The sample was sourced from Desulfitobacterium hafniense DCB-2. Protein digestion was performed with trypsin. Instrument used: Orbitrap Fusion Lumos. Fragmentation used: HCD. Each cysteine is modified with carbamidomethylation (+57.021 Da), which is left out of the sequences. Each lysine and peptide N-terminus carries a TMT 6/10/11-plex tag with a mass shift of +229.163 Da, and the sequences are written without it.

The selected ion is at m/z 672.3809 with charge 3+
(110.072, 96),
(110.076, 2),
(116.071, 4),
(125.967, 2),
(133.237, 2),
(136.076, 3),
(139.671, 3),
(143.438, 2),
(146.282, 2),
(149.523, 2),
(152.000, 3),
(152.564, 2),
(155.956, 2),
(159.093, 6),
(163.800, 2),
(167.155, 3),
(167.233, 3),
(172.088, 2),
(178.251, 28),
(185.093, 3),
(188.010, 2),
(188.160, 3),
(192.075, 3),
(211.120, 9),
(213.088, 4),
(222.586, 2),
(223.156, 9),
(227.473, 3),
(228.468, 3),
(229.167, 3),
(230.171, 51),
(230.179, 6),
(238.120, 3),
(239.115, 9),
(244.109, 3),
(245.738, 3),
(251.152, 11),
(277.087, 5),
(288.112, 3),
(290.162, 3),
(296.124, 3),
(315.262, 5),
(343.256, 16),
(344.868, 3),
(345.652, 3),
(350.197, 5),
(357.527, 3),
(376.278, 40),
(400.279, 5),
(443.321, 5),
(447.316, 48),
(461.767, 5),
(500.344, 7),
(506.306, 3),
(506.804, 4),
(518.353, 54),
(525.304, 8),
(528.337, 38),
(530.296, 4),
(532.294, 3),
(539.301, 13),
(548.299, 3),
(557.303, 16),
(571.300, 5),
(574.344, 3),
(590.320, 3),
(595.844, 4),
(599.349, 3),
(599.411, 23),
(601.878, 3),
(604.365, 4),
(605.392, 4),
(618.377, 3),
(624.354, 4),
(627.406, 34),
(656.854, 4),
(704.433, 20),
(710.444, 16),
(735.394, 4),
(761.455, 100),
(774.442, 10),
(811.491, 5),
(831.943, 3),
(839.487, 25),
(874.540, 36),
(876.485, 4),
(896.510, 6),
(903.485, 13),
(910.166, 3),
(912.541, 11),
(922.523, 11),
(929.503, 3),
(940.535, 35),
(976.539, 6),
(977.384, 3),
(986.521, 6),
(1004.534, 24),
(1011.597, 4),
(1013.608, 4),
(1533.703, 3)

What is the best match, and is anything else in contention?
IGQVM(ox)ETHLGWAAK
Confidence: 99%

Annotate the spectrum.
imm H at 110.072 | imm W at 159.093 | internal-TH-CO at 211.120 | internal-HL-CO at 223.156 | cleaved tag at 230.171 | internal-TH at 239.115 | internal-GW at 244.109 | internal-HL at 251.152 | internal-M(ox)E at 277.087 | a1 at 315.262 | b1 at 343.256 | y1 at 376.278 | b2 at 400.279 | y2 at 447.316 | a3 at 500.344 | y7++ at 506.306 | y7++ M+1 at 506.804 | y3 at 518.353 | b3 at 528.337 | b8++ at 571.300 | a4 at 599.411 | b4 at 627.406 | y4 at 704.433 | b5-CH4SO at 710.444 | y11-H2O++ at 735.394 | y5 at 761.455 | b5 at 774.442 | b6-CH4SO at 839.487 | y6 at 874.540 | b6 at 903.485 | b7-CH4SO at 940.535 | a7 at 976.539 | b7-H2O at 986.521 | b7 at 1004.534 | y7 at 1011.597

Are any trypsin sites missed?
No, none.

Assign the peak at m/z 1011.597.
m/z 1011.597 is identified as y7, representing the last 7 residues (HLGWAAK), charge 1+.

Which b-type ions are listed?
b1, b2, b3, b4, b5, b6, b7 and b8.